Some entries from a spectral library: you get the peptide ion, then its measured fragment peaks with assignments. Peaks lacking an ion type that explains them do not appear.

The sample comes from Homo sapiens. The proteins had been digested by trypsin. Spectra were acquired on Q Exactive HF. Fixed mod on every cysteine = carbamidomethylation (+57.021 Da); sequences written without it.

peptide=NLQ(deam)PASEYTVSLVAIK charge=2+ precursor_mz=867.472
129.102	83	y1-H2O
136.076	221	immonium Y
141.102	106	PA-CO internal
147.113	105	y1
169.097	136	PA internal
200.139	484	a2
211.108	249	b2-NH3
228.134	705	b2
260.196	55	y2
298.139	139	Q(deam)PA internal
331.234	125	y3
339.167	94	b3-H2O
340.149	103	b3-NH3
357.176	558	b3
385.170	69	Q(deam)PAS internal
430.302	67	y4
630.419	176	y6
689.384	171	y13²⁺
729.484	72	y7
830.535	202	y8
993.597	250	y9
1122.646	97	y10
1209.677	230	y11
1280.709	104	y12
1377.761	999	y13
1506.800	71	y14
Reliability: 0.99